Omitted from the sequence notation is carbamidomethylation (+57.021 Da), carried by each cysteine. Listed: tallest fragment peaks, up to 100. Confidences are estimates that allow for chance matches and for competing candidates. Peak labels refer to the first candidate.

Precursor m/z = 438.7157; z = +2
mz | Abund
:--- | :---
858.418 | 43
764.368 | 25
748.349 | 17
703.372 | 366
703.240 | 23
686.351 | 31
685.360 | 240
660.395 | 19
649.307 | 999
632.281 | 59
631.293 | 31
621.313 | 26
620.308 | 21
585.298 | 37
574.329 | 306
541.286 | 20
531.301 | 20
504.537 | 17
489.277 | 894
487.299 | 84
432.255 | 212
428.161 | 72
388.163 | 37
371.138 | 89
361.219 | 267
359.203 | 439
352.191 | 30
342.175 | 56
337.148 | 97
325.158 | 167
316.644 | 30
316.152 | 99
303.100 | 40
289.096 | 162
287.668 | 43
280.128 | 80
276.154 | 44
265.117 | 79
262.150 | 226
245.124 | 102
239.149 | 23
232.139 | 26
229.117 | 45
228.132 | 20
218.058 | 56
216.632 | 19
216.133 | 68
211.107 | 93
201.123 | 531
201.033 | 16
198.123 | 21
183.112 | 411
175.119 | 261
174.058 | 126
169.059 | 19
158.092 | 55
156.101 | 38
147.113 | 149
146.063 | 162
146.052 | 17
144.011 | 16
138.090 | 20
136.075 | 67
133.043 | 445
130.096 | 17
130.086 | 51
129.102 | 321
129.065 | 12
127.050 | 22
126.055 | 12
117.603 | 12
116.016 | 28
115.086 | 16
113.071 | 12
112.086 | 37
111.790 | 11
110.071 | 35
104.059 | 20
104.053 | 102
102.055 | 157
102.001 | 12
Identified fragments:
immonium E: 102.055
immonium M: 104.053
immonium R-NH3: 112.086
a(1): 146.063
y(1)-NH3: 158.092
b(1): 174.058
y(1): 175.119
y(2)-NH3: 245.124
y(2): 262.150
y(5)(2+): 287.668
b(2): 303.100
y(3)-NH3: 342.175
y(6)(2+): 352.191
y(3): 359.203
y(4): 487.299
y(5): 574.329
y(6)-H2O: 685.360
y(6)-NH3: 686.351
y(6): 703.372
First choice: (ac)-MESKPSR
Conf.: 0.99
Elemental formula: C35H61N11O13S
Calculated monoisotopic mass: 875.4171 Da
Explained intensity: 31%
Order not shown by the fragments: none

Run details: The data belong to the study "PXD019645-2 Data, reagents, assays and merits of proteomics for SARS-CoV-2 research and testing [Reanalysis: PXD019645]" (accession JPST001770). The protease used was trypsin. Analysis was carried out on Orbitrap Fusion Lumos.